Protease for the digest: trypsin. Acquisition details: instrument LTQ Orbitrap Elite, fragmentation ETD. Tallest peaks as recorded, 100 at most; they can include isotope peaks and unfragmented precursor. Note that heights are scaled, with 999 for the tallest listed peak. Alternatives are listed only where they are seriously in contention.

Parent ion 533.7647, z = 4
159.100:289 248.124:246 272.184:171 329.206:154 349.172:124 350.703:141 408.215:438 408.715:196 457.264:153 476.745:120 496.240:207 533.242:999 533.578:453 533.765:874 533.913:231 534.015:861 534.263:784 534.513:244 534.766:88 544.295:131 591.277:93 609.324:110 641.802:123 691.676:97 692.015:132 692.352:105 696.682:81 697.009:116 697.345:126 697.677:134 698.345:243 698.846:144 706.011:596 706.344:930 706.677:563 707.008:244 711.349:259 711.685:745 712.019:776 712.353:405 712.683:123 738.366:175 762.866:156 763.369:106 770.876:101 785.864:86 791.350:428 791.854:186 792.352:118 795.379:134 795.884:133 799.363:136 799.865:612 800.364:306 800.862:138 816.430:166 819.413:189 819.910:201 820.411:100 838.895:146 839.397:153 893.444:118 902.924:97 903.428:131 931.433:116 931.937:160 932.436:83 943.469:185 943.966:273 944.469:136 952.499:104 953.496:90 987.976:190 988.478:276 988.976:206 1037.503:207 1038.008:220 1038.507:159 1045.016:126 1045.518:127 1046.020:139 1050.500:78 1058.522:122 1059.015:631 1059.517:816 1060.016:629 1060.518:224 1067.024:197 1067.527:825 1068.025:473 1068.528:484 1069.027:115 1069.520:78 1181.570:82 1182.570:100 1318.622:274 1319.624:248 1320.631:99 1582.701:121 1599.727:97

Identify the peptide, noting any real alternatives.
ETTFLEITDNHDRSQGLR (confidence 0.99)

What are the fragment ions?
159.100 [z1] | 248.124 [c2] | 272.184 [z2] | 329.206 [z3] | 349.172 [c3] | 350.703 [z6++] | 408.215 [z7++] | 408.715 [z7++ 13C] | 457.264 [z4] | 476.745 [z8++] | 496.240 [c4] | 533.765 [precursor++++] | 534.015 [precursor++++ 13C] | 534.263 [precursor++++ 13C2] | 534.513 [precursor++++ 13C3] | 544.295 [z5] | 591.277 [z10++] | 609.324 [c5] | 641.802 [z11++] | 711.349 [precursor+++] | 738.366 [c6] | 762.866 [z13++] | 763.369 [z13++ 13C] | 795.379 [c13++] | 795.884 [c13++ 13C] | 816.430 [z7+H] | 819.413 [z14++] | 819.910 [z14++ 13C] | 820.411 [z14++ 13C2] | 838.895 [c14++] | 839.397 [c14++ 13C] | 902.924 [c15++] | 903.428 [c15++ 13C] | 931.433 [c16++] | 931.937 [c16++ 13C] | 932.436 [c16++ 13C2] | 943.469 [z16++] | 943.966 [z16++ 13C] | 944.469 [z16++ 13C2] | 952.499 [c8] | 953.496 [z8+H] | 987.976 [c17++] | 988.478 [c17++ 13C] | 988.976 [c17++ 13C2] | 1067.527 [z9+H] | 1068.528 [z9+H 13C] | 1181.570 [c10] | 1182.570 [c10 13C] | 1318.622 [c11] | 1319.624 [c11 13C] | 1320.631 [c11 13C2]

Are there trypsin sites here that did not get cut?
1 missed: after R13.

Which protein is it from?
BTB/POZ domain-containing protein KCTD4 (Kctd4, Q9D7X1), residues 139 to 156.

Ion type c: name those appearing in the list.
c2, c3, c4, c5, c6, c8, c10, c11, c13, c14, c15, c16 and c17.